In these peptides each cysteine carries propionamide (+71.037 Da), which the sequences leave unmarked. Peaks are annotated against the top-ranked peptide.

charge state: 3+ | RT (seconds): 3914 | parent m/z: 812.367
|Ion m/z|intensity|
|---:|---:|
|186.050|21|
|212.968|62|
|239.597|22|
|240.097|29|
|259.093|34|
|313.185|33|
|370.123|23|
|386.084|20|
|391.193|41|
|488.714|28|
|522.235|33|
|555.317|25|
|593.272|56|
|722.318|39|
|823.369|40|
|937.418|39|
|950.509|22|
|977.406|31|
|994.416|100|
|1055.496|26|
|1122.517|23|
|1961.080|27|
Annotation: 391.19 -> y3 +SER | 522.24 -> y4 +M | 593.27 -> y5 +A | 722.32 -> y6 +E | 823.37 -> y7 +T | 937.42 -> y8 +N | 994.42 -> y9 +G | 313.19 -> b3 +IAQ | 555.32 -> b5 +LE | 977.41 -> y9-NH3 | 488.71 -> y9-H2O^2 | 259.09 -> internal EE
Top candidate: IAQLEEELEEEQGNTEAMSER, very likely
PTMs: none
Monoisotopic mass: 2434.0806 Da
Share of listed intensity explained: 65%
Protein match: Myosin-11 (MYH11, A0A3Q1LWN6)
Protein positions: 1745-1765
Taxon: Bos taurus
Neutral mass: 2434.079 Da
Stretches of unproven order: I1-Q3, L4-E5, E6-Q12, S19-R21

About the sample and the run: The sample material stems from Bos taurus. The study asks why Holstein dairy cows with high milk urea concentrations have lower renal clearance of urea, uric acid and creatinine. It compares renal clearance and the kidney cortex and medulla proteome of 9 high-milk-urea cows with 9 low-milk-urea cows kept on the same diet. The sample: strain: German Holstein; material: kidney cortex and medulla; medium: total mixed ration, 15% crude protein. The peptides result from digestion with trypsin. Instrument of acquisition: Q Exactive HF.